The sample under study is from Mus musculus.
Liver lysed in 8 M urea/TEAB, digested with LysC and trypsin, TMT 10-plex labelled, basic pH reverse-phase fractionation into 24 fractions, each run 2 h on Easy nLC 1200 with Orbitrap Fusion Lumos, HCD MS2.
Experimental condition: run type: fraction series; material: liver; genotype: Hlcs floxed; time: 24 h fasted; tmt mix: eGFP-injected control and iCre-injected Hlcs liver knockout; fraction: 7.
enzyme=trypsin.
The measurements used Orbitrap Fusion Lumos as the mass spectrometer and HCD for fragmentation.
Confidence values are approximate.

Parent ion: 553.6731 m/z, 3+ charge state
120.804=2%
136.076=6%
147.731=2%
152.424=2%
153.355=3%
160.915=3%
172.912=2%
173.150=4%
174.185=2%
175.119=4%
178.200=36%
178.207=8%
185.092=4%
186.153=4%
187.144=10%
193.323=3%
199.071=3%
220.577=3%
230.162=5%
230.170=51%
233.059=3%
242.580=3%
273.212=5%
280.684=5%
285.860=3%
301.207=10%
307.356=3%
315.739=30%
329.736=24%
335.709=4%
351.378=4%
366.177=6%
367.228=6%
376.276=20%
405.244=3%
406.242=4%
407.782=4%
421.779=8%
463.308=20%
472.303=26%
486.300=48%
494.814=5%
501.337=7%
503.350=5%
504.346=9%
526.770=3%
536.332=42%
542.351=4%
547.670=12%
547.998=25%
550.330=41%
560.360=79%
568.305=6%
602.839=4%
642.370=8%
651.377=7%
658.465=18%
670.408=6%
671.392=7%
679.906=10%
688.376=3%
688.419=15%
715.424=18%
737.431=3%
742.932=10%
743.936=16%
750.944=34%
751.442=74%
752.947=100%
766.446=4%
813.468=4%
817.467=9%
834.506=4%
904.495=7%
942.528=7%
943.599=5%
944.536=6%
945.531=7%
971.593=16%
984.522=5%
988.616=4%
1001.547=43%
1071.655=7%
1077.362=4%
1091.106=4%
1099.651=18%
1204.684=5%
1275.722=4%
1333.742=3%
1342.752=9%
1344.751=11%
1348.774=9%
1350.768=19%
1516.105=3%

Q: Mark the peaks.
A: {"tag ion": 230.17, "a(1)": 273.21, "y(3)²⁺": 280.68, "b(1)": 301.21, "b(2)²⁺": 329.74, "y(4)-H2O²⁺": 335.71, "y(1)": 376.28, "b(4)²⁺": 421.78, "y(2)": 463.31, "b(5)²⁺": 486.30, "y(3)-H2O": 542.35, "prec-H2O³⁺": 547.67, "prec-NH3³⁺": 548.00, "b(6)²⁺": 550.33, "y(3)": 560.36, "b(8)²⁺": 642.37, "b(2)": 658.47, "y(4)-H2O": 670.41, "y(4)-NH3": 671.39, "y(8)²⁺": 679.91, "y(4)": 688.42, "y(5)": 817.47, "y(6)": 904.50, "a(5)": 943.60, "b(5)": 971.59, "y(7)-NH3": 984.52, "y(7)": 1001.55, "a(6)": 1071.66, "b(6)": 1099.65}

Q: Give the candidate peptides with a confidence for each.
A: [TMT6plex]-AK[TMT6plex]PSEQPSK[TMT6plex] - firm

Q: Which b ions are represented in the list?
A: b1, b2, b4, b5, b6 and b8.

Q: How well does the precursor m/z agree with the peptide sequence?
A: Since the calculated m/z is 553.6730, the error works out to +0.2 ppm.

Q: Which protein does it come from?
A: WASH complex subunit 2 (Washc2, Q6PGL7), residues 597 to 605.

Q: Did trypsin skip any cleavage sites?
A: No missed cleavages.